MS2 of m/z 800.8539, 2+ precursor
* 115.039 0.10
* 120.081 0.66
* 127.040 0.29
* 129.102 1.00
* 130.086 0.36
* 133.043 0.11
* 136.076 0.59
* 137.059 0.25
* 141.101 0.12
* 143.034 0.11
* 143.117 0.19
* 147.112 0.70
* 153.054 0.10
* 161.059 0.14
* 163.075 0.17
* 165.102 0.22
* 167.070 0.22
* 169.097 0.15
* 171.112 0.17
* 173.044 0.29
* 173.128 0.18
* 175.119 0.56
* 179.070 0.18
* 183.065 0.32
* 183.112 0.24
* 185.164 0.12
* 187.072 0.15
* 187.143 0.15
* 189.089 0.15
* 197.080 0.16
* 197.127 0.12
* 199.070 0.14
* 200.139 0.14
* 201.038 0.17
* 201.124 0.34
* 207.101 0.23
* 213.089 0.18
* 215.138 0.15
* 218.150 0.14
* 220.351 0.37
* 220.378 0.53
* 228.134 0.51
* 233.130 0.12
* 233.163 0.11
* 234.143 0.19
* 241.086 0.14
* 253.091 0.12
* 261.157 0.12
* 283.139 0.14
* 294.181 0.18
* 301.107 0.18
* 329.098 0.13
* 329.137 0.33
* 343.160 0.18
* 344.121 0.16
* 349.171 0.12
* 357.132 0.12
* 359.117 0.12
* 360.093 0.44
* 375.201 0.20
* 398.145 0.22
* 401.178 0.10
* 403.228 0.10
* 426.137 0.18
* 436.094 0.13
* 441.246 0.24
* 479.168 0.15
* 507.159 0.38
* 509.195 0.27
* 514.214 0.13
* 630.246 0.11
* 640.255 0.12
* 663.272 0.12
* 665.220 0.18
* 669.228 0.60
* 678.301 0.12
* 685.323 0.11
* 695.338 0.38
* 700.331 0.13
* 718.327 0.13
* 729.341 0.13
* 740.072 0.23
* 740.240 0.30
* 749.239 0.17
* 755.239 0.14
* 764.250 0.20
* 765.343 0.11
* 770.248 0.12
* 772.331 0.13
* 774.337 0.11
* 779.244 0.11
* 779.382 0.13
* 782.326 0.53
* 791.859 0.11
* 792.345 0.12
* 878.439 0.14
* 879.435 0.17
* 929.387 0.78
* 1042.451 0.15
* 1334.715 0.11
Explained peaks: {"y1 +K": 147.11, "y2 +S": 234.14, "y3 +D": 349.17, "y4 +C(+57.02)": 509.20, "y5 +C(+57.02)": 669.23, "y6 +I": 782.33, "y7 +F": 929.39, "y8 +I": 1042.45, "b2 +IS": 201.12, "y1-H2O": 129.10, "y1-NH3": 130.09, "b2-H2O": 183.11, "a2": 173.13, "precursor-H2O^2": 791.86, "precursor-NH3^2": 792.35, "internal DNI": 343.16, "internal EDN": 359.12, "internal NIF": 375.20, "internal C(+57.02)C(+57.02)D": 436.09, "immonium F": 120.08, "immonium C(cam)": 133.04}
Peptide matches:
* ISEDNIFIC(+57.02)C(+57.02)DSK: confident, 99%
Bond coverage: 9 of 12; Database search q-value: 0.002; Source protein: Clathrin heavy chain (PF3D7_1219100, Q8I5L6); Species: Plasmodium falciparum; Neutral mass: 1599.693 Da; Residues the ladder does not order: I1-S2, E3-N5

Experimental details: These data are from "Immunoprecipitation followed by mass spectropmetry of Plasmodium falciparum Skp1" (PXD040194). This sample is of Plasmodium falciparum 3D7 origin. Digest: trypsin. Setup: Q Exactive HF, HCD.